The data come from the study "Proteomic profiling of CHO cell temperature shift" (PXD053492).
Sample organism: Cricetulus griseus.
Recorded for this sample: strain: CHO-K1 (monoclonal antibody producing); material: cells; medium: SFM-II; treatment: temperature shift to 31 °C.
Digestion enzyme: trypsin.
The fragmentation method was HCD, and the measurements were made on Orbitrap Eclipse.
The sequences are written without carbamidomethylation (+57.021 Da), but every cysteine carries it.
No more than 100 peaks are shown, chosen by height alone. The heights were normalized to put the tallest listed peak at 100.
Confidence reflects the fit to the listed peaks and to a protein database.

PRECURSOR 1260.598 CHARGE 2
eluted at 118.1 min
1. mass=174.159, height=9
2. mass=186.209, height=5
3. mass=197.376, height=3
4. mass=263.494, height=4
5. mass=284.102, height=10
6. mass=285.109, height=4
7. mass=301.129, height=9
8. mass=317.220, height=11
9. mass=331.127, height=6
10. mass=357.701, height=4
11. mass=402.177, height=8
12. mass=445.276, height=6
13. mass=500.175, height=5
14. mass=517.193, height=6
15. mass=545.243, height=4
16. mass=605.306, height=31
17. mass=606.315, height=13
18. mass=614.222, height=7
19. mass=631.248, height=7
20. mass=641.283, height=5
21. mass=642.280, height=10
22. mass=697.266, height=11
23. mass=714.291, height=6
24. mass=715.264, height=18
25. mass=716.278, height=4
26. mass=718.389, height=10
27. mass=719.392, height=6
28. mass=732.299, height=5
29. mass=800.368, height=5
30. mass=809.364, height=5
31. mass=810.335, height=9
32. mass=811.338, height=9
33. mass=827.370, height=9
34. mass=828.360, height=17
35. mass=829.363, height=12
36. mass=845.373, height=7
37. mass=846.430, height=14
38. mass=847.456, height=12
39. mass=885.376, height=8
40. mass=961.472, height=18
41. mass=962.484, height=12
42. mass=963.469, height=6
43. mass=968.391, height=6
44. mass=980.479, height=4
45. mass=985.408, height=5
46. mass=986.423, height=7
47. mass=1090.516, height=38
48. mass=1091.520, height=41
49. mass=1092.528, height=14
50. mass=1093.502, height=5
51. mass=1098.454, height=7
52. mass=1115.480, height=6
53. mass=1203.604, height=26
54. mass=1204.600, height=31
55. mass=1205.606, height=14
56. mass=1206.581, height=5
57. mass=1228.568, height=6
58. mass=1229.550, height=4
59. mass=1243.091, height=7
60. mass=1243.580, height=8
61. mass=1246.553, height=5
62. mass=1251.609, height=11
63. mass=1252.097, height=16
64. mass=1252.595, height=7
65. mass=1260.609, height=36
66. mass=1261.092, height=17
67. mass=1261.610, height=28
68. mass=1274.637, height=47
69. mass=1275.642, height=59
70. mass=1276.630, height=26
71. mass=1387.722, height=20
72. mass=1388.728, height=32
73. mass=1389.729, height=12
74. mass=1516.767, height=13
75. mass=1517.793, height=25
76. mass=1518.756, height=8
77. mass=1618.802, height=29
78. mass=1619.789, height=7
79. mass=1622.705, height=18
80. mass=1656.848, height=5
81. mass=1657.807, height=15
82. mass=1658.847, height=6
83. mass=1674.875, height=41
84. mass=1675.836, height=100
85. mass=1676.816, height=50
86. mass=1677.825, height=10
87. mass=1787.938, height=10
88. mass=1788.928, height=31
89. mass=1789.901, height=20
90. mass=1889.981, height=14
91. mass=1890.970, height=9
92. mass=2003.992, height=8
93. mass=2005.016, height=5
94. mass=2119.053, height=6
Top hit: unidentified